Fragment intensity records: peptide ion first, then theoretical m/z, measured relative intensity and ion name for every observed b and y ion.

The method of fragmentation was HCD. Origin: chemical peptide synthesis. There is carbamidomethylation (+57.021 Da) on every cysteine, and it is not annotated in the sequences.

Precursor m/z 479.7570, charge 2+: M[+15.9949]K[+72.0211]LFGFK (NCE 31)
147.113 87 y1
294.181 32 y2
306.181 3 y5²⁺
348.159 44 b2
351.203 64 y3
406.239 15 y6²⁺
461.243 57 b3
498.271 92 y4
611.355 100 y5
665.333 8 b5
811.471 38 y6
812.401 4 b6

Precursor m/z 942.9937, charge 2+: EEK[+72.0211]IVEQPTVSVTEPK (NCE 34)
147.113 22 y1
244.166 35 y2
459.209 100 b3
474.256 21 y4
572.293 12 b4
660.356 20 y6
759.425 5 y7
957.525 79 y9
1085.584 16 y10
1214.626 31 y11
1313.695 52 y12
1426.779 17 y13

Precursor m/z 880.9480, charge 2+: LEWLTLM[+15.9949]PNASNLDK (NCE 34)
147.113 28 y1
243.134 38 b2
262.140 15 y2
429.213 16 b3
489.267 10 y4
542.297 9 b4
576.299 12 y5
647.336 10 y6
761.379 8 y7
858.432 100 y8
1005.467 28 y9
1219.599 39 y11

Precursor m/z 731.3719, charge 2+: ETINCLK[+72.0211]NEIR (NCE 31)
175.119 81 y1
231.098 100 b2
288.203 60 y2
344.182 11 b3
366.206 2 y5²⁺
417.246 26 y3
422.748 1 y6²⁺
458.225 25 b4
531.289 87 y4
666.851 3 y10²⁺
731.339 1 b6
844.489 83 y6
1231.646 1 y9

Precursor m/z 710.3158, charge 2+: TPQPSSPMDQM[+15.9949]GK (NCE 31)
147.113 19 y1
199.108 19 b2
204.134 11 y2
327.166 19 b3
351.170 10 y3
411.678 5 y7²⁺
424.219 21 b4
455.194 7 y8²⁺
479.228 17 y4
547.236 34 y10²⁺
594.255 13 y5
725.296 9 y6
822.348 52 y7
909.380 23 y8
941.403 2 b9
996.412 42 y9
1093.465 100 y10
1221.524 3 y11

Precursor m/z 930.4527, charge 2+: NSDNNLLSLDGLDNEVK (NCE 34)
147.113 100 y1
202.082 39 b2
489.267 55 y4
604.294 33 y5
774.399 52 y7
889.426 69 y8
1002.510 84 y9
1089.542 66 y10
1202.626 44 y11

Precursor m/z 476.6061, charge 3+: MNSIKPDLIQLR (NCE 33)
175.119 18 y1
246.091 5 b2
288.203 7 y2
333.123 3 b3
416.262 25 y3
427.758 5 y7²⁺
491.806 14 y8²⁺
529.346 12 y4
591.864 3 y10²⁺
642.430 19 y5
648.885 7 y11²⁺
757.457 10 y6
854.509 100 y7
982.604 15 y8
1095.688 2 y9

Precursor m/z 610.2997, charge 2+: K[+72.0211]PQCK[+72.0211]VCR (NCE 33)
175.119 70 y1
298.176 100 b2
426.235 82 b3

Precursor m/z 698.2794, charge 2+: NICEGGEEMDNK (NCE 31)
147.113 51 y1
228.134 67 b2
261.156 24 y2
376.183 25 y3
388.165 23 b3
507.223 15 y4
584.716 6 y10²⁺
636.266 16 y5
765.308 5 y6
822.330 17 y7
879.351 53 y8
1008.394 47 y9
1168.425 100 y10

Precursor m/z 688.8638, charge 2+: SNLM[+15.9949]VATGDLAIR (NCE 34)
175.119 27 y1
202.082 47 b2
288.203 7 y2
315.166 35 b3
359.240 5 y3
462.202 18 b4
472.324 29 y4
561.270 4 b5
587.351 3 y5
632.307 2 b6
644.373 25 y6
745.420 41 y7
816.457 100 y8
915.526 73 y9
1062.561 18 y10

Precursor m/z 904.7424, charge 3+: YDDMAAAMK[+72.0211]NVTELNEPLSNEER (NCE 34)
175.119 28 y1
279.098 7 b2
304.162 11 y2
394.124 23 b3
422.712 11 y7²⁺
433.204 3 y3
525.165 5 b4
547.247 6 y4
634.279 28 y5
667.239 6 b6
738.276 3 b7
747.363 9 y6
765.376 6 y13²⁺
844.416 100 y7
973.458 16 y8
1087.501 40 y9
1200.585 17 y10
1329.628 12 y11
1430.676 21 y12